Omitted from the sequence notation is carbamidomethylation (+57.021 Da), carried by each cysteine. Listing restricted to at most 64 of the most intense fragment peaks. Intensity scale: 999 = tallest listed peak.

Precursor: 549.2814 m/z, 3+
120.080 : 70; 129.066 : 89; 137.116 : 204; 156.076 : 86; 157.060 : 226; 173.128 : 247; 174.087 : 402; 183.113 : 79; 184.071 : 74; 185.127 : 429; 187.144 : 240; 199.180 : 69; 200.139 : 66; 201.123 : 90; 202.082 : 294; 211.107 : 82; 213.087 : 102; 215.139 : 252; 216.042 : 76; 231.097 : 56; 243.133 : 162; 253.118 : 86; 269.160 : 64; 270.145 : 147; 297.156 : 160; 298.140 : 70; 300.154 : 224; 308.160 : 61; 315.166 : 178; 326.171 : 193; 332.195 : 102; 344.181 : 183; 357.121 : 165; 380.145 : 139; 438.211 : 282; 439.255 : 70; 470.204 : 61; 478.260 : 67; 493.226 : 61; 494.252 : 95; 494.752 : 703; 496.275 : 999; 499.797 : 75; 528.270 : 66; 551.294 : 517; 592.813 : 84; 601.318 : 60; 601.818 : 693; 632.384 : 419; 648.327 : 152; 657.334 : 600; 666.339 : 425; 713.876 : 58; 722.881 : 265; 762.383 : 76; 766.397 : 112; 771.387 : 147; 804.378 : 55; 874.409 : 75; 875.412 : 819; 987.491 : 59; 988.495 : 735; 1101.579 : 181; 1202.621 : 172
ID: NSLETLLY[Phospho]K[Label:13C(6)15N(2)]PVDR[Label:13C(6)15N(4)]
Chance of being right: 0.99
Chemical formula: C57[13C]12H115N12[15N]6O25P | Calculated mass: 1644.8243 Da | Mass error: -1.2 ppm | Backbone bonds with an ion: 11 of 12 | Protein: Breakpoint cluster region protein (BCR, P11274) | Measured neutral mass: 1644.822 Da
Fragment assignments: y1+ (185.127); y2+ (300.154); y4+ (496.275); y5+ (632.384); y6+ (875.412); y6++ (438.211); y7+ (988.495); y7++ (494.752); y8+ (1101.579); y8++ (551.294); y9+ (1202.621); y9++ (601.818); y10++ (666.339); y11++ (722.881); y12++ (766.397); b2+ (202.082); b3+ (315.166); y4-H2O+ (478.260); y9-H2O++ (592.813); y10-H2O++ (657.334); y11-H2O++ (713.876); b2-H2O+ (184.071); b3-H2O+ (297.156); b3-NH3+ (298.140); a2+ (174.087); int. SL-CO (173.128); int. SL-H2O (183.113); int. TL-CO (187.144); int. SL (201.123); int. ET-H2O (213.087); int. TL (215.139); int. ET (231.097); int. LE (243.133); int. LET-H2O (326.171); int. LET (344.181); int. LY[Phospho] (357.121); int. Y[Phospho]K[Label:13C(6)15N(2)] (380.145); int. LLY[Phospho] (470.204); int. LY[Phospho]K[Label:13C(6)15N(2)] (493.226); immonium Y(ph) (216.042)

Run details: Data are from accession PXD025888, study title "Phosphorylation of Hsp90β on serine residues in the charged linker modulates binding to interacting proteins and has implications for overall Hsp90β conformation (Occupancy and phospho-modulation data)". Derived from Homo sapiens. Instrument used: Orbitrap Fusion.